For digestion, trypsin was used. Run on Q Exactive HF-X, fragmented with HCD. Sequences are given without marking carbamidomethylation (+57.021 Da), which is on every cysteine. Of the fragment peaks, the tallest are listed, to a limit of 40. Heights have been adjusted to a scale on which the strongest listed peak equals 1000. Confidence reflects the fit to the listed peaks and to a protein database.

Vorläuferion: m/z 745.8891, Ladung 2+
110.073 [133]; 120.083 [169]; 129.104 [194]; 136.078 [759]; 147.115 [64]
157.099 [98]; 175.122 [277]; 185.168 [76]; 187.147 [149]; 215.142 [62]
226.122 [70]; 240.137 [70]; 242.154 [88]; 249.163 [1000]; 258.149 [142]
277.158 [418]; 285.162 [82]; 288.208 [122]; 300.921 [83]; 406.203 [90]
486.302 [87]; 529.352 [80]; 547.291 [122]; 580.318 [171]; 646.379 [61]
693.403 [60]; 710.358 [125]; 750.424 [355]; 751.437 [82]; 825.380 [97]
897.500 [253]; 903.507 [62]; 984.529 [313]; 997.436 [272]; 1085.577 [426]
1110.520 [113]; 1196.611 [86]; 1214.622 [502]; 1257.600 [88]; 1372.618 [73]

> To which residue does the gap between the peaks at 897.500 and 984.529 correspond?
Difference 87.029, in line with serine (S) (residue mass 87.032).

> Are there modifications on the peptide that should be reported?
Nope.

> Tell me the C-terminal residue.
Arginine (R)

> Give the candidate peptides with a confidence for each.
1) YLETSFGIYELR (99%)

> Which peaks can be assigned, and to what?
120.08 = imm(F), 136.08 = imm(Y), 175.12 = y1, 249.16 = a2, 277.16 = b2, 288.21 = y2, 406.20 = b3, 580.32 = y4, 693.40 = y5, 750.42 = y6, 897.50 = y7, 984.53 = y8, 1085.58 = y9, 1196.61 = y10-H2O, 1214.62 = y10

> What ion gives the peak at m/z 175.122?
At m/z 175.122 the ion is y1, which denotes the last residue (R), charge 1+.

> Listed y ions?
y1, y2, y4, y5, y6, y7, y8, y9 and y10.

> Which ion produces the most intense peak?
The ion at m/z 249.163 is a2, corresponding to the first 2 residues (YL), charge 1+, minus CO.

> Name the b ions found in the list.
b2 and b3.